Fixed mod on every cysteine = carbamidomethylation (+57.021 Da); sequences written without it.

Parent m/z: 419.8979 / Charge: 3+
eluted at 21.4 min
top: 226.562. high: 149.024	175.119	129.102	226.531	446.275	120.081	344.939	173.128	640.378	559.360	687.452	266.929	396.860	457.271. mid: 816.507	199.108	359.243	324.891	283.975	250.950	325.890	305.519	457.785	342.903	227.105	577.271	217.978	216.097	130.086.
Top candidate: NTEPEKLSAIR [secure]
Modified residues: none
Molecular formula: C53H92N16O19
Calculated monoisotopic mass: 1256.6725 Da
Mass error: -0.5 ppm
Matched intensity: 25%
Backbone bonds with an ion: 8 of 10
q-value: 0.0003
Protein: HMG box domain-containing protein (FOMPIDRAFT_1026247, S8F603)
Position in protein: 184-194
Precursor neutral mass: 1256.672 Da
Peaks accounted for:
y1 175.119
y3 359.243
y4 446.275
y5 559.360
y6 687.452
y7 816.507
y8^2 457.271
b2 216.097

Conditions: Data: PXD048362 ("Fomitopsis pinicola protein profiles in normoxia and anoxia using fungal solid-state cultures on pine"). Sample from Fomitopsis pinicola. enzyme=trypsin. Measured on Orbitrap Exploris 480.